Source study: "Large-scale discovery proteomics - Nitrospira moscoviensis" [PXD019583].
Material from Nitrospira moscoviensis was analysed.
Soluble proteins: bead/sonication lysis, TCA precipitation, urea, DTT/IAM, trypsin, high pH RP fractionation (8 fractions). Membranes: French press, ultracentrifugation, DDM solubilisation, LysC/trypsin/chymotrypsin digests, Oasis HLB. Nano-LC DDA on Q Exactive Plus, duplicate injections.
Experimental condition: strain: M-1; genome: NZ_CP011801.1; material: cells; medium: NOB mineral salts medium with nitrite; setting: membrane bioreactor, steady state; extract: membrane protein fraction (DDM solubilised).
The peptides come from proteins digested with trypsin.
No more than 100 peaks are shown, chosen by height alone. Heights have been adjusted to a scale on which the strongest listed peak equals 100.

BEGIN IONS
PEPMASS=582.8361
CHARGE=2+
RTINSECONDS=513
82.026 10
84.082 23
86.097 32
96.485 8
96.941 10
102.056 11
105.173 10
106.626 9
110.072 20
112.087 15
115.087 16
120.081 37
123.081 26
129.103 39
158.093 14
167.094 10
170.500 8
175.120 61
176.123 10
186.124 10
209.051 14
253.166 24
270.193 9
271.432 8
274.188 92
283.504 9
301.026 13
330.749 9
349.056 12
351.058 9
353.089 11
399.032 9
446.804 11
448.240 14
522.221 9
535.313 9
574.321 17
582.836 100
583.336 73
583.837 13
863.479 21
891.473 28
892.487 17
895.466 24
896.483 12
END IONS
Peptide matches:
1. LRGHALNEVR	probable
Modified residues: none | Precursor mass error: +4.6 ppm | Explained intensity: 60% | Cleavages seen: 4 of 9 | From protein: Toluene transporter subunit: ATP-binding component of ABC superfamily (yrbF, A0A0K2G874) | Location: 68-77 | Protein's organism: Nitrospira moscoviensis | Observed mass: 1163.658 Da | Order not fixed by the main ion series: L1-R2, G3-A5, L6-E8
Ions assigned:
m/z 582.836: precursor++
m/z 274.188: y2
m/z 583.336: precursor++ isotope
m/z 175.120: y1
m/z 86.097: immonium L/I
m/z 891.473: b8
m/z 253.166: b2-NH3
m/z 895.466: y8
m/z 110.072: immonium H
m/z 574.321: precursor-NH3++
m/z 112.087: immonium R-NH3
m/z 158.093: y1-NH3
m/z 448.240: y8++
m/z 583.837: precursor++ 2nd isotope
m/z 102.056: immonium E
m/z 176.123: y1 isotope
m/z 270.193: b2
m/z 535.313: b5